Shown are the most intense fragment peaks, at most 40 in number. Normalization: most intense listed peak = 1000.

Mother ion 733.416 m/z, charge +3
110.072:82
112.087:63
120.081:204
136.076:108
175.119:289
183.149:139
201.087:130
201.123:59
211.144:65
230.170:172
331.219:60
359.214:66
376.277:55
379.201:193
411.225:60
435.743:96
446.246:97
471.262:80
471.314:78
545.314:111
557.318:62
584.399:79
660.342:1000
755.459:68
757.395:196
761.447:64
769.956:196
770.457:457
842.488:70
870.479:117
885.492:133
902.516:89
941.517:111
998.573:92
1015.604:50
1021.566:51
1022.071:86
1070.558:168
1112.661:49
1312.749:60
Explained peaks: immonium R-NH3 = 112.087, y1+ = 175.119, internal PI-CO = 183.149, internal AE = 201.087, internal LS = 201.123, internal PI = 211.144, tag ion = 230.170, y2+ = 331.219, b1+ = 359.214, internal PIAE = 411.225, b2+ = 446.246, b3+ = 545.314, y5-NH3+ = 557.318, b4+ = 660.342, b5+ = 757.395, y14-NH3++ = 761.447, y14++ = 769.956, a6+ = 842.488, b6+ = 870.479, y8-NH3+ = 885.492, y8+ = 902.516, b7+ = 941.517, y9-NH3+ = 998.573, y9+ = 1015.604, b8+ = 1070.558
Potential peptides:
1. [TMT6plex]-ESVDPIAELLSQLSGVRR (very strong, 99%)
Chemical formula: C92[13C]4H165N26[15N]O31
Intensity explained: 68%
Bonds covered: 12 of 17
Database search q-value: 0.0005
Taxon: Drosophila melanogaster
Precursor neutral mass: 2197.226 Da
Residues whose order the peaks leave open: S11-V16

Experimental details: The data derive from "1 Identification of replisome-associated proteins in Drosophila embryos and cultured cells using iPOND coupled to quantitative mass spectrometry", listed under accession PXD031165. Organism(s): Drosophila melanogaster. Conditions of this sample: extract: iPOND streptavidin pull-down of EdU-labelled nascent chromatin; multiplexed conditions: EdU pulse and thymidine chase replicates. Digestion protease: trypsin. These are HCD spectra.